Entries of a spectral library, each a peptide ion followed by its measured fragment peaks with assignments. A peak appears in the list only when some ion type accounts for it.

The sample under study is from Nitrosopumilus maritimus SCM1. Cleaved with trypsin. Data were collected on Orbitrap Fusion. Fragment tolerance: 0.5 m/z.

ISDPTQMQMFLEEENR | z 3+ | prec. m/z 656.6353
173.15 / 7% [a2], 175.13 / 10% [y1], 201.16 / 10% [b2], 272.16 / 7% [y2-NH3],
289.21 / 22% [y2], 316.20 / 7% [b3], 401.22 / 6% [y3-NH3], 418.26 / 18% [y3],
496.37 / 7% [b5-H2O], 529.31 / 7% [y4-H2O], 547.33 / 52% [y4], 548.38 / 9% [y4 13C],
624.33 / 12% [b6-H2O], 642.38 / 36% [b6], 643.36 / 14% [b6 13C], 659.33 / 8% [y5-NH3],
676.36 / 100% [y5], 677.37 / 34% [y5 13C], 771.35 / 7% [y6-H2O], 773.44 / 18% [b7],
789.45 / 93% [y6], 790.43 / 39% [y6 13C], 883.45 / 10% [b8-H2O], 884.51 / 11% [y14(2+)],
901.52 / 44% [b8], 902.48 / 15% [b8 13C], 919.47 / 11% [y7-NH3 or y15-NH3(2+)], 936.51 / 67% [y7],
937.49 / 33% [y7 13C], 1014.48 / 6% [b9-H2O], 1015.46 / 6% [b9-NH3], 1032.47 / 23% [b9],
1033.50 / 13% [b9 13C], 1067.54 / 47% [y8], 1068.53 / 19% [y8 13C], 1178.61 / 6% [y9-NH3],
1179.53 / 15% [b10], 1195.62 / 10% [y9], 1196.58 / 8% [y9 13C], 1326.63 / 10% [y10]
Confidence: confident